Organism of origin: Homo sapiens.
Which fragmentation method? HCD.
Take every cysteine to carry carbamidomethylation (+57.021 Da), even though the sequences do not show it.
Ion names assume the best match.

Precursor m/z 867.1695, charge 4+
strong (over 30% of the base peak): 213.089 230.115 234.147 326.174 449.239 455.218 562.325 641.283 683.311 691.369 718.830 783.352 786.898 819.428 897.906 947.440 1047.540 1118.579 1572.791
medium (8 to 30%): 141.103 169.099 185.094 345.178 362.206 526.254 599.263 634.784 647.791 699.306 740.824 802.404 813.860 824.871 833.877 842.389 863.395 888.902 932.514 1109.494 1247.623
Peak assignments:
141.103: a2
169.099: b2
185.094: int. PD-CO
213.089: int. PD
230.115: int. TQ
234.147: y2
326.174: int. PDL
345.178: y3-NH3
362.206: y3
449.239: y4
455.218: int. PDLE
526.254: int. PDLEA
562.325: y5
641.283: int. PDLEAD
647.791: b12(2+)
683.311: b13(2+)
691.369: y6
718.830: b14(2+)
783.352: b15(2+)
786.898: y14(2+)
802.404: y7-NH3
819.428: y7
824.871: b16-H2O(2+)
833.877: b16(2+)
888.902: b17-H2O(2+)
897.906: b17(2+)
932.514: y8
947.440: b18(2+)
1047.540: y9
1109.494: b10
1118.579: y10
1247.623: y11
1572.791: y14
Match: PAPGQEREEDQGAAETQVPDLEADLQELSQSK - 0.99
Elemental formula: C143H229N41O59
Calculated monoisotopic mass: 3464.6179 Da
Bond coverage: 19 of 31
Organism: Homo sapiens
Precursor neutral mass: 3464.649 Da